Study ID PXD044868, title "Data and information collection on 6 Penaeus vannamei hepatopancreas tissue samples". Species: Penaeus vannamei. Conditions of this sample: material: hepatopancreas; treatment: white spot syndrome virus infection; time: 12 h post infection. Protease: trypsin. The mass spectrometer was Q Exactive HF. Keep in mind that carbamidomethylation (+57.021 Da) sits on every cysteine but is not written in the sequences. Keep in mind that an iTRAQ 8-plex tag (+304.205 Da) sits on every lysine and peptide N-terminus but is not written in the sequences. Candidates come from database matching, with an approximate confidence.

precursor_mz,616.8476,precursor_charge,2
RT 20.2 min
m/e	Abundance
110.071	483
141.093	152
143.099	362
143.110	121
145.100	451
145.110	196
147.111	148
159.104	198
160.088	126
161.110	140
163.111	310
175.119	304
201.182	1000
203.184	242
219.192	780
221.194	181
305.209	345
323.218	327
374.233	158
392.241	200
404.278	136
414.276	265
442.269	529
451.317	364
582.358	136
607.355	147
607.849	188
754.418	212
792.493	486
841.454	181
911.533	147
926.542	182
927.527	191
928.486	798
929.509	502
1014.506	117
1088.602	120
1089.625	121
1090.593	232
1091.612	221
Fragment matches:
928.486	b7-NH3
175.119	y1
754.418	y7
392.241	b1
607.849	parent-H2O++
841.454	y8
Rank 1: SSPSPGQLR (prob. 0.55)
Neutral mass: 1231.681 Da